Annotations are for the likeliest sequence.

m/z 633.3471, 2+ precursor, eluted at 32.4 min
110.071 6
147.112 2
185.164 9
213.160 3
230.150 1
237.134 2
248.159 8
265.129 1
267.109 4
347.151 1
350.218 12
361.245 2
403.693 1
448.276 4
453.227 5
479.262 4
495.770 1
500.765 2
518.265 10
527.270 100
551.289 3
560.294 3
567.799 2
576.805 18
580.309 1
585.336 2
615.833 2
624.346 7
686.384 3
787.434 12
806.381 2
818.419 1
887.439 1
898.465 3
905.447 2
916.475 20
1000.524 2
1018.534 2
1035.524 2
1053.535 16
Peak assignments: {"147.112": "y1 +K", "248.159": "y2 +T", "361.245": "y3 +L", "448.276": "y4 +S", "585.336": "y5 +H", "686.384": "y6 +T", "787.434": "y7 +T", "916.475": "y8 +E", "1053.535": "y9 +H", "527.270": "y9²⁺", "576.805": "y10²⁺ +V", "213.160": "b2 +IV", "350.218": "b3 +H", "479.262": "b4 +E", "580.309": "b5 +T", "818.419": "b7 +TH", "905.447": "b8 +S", "453.227": "b8²⁺", "1018.534": "b9 +L", "560.294": "b10²⁺ +T", "230.150": "y2-H2O", "898.465": "y8-H2O", "1035.524": "y9-H2O", "518.265": "y9-H2O²⁺", "567.799": "y10-H2O²⁺", "887.439": "b8-H2O", "1000.524": "b9-H2O", "500.765": "b9-H2O²⁺", "551.289": "b10-H2O²⁺", "185.164": "a2", "624.346": "precursor-H2O²⁺", "237.134": "int VH", "267.109": "int HE", "110.071": "immonium H"}
Peptide call: IVHETTHSLTK [very strong]
Modified residues: none | Share of listed intensity explained: 97% | Bond coverage: 10 of 10 | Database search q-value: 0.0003 | Neutral mass: 1264.680 Da | Order taken from the database: none

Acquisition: Digestion enzyme: trypsin. Spectra were acquired on LTQ Orbitrap Elite.